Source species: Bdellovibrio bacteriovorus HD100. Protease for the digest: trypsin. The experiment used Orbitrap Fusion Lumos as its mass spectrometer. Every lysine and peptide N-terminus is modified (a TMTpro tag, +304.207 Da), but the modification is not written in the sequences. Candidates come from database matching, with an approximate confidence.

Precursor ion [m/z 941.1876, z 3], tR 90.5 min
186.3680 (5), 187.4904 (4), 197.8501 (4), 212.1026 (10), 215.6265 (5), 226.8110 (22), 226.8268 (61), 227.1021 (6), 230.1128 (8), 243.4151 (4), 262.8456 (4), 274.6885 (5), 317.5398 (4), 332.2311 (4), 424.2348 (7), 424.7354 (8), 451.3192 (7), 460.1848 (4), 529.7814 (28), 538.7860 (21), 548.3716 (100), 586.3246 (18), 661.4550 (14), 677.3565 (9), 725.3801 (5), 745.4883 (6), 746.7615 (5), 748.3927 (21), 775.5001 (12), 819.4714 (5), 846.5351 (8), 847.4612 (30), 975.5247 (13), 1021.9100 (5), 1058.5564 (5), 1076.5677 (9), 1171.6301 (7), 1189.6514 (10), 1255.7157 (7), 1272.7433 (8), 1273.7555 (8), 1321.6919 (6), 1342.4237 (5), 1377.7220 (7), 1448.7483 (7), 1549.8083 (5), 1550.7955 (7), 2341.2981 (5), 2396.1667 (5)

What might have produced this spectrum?
GWEAVQTLMGATPESLANLPK
Match confidence: high

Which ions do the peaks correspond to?
212.1026	int. QT-H2O
227.1021	int. PE
230.1128	int. QT
274.6885	y2^2
451.3192	y1
548.3716	y2
661.4550	y3
677.3565	b3
748.3927	b4
775.5001	y4
819.4714	a5
846.5351	y5
847.4612	b5
975.5247	b6
1058.5564	b7-H2O
1076.5677	b7
1171.6301	b8-H2O
1189.6514	b8
1255.7157	y9-NH3
1272.7433	y9
1273.7555	y9+i
1377.7220	b10
1448.7483	b11
1549.8083	b12

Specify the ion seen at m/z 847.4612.
m/z 847.4612 is due to b5, that is, the first 5 residues (GWEAV), charge 1+.

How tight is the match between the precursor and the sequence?
The calculated m/z equals 941.1853; accordingly, the error equals +2.4 ppm.

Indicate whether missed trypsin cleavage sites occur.
None were missed.